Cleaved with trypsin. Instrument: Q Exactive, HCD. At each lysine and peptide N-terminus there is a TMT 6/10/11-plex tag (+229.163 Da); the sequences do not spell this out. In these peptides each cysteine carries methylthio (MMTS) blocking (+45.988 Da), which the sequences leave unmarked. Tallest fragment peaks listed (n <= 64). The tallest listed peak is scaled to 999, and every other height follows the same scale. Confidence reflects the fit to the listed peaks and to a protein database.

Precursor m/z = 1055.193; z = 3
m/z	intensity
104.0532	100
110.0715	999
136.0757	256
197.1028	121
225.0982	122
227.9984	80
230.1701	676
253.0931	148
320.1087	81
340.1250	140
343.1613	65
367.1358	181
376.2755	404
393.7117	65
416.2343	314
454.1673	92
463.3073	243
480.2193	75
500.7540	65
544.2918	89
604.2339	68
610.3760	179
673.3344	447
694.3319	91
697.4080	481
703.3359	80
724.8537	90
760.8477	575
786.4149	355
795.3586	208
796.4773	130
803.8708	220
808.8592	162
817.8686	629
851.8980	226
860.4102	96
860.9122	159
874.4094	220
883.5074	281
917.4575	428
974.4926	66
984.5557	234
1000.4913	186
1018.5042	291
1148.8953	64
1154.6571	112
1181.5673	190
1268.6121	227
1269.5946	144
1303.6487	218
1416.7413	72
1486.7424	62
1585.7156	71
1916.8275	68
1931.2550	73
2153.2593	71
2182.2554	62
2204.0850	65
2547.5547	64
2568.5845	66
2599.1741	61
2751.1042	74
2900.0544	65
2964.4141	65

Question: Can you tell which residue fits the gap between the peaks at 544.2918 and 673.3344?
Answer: Taking the difference yields 129.0426, in agreement with glutamate (E), residue mass 129.0426.

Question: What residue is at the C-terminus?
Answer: Residue: lysine (K).

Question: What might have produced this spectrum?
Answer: ADQELMTYSHDNIICGITSVSFSK [confident, 99%]

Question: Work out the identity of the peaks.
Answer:
104.05: imm. M
110.07: imm. H
136.08: imm. Y
197.10: internal SH-CO
225.10: internal SH
230.17: cleaved tag
253.09: internal HD
320.11: internal ICG
340.13: internal SHD
343.16: internal DNI
367.14: internal HDN
376.28: y_1
416.23: b_2
454.17: internal SHDN
463.31: y_2
480.22: internal HDNI
544.29: b_3
610.38: y_3
673.33: b_4
694.33: b_10-H2O++
697.41: y_4
703.34: b_10++
760.85: b_11++
786.41: b_5
796.48: y_5
808.86: b_12-H2O++
817.87: b_12++
874.41: b_13++
883.51: y_6
917.46: b_6
984.56: y_7
1000.49: b_7-H2O
1018.50: b_7
1154.66: y_9
1181.57: b_8
1268.61: b_9
1303.65: y_10
1416.74: y_11

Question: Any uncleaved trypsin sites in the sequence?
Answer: No missed sites.

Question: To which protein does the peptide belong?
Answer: G protein subunit beta 1 (GNB1, G1SYI2), residues 257 to 280.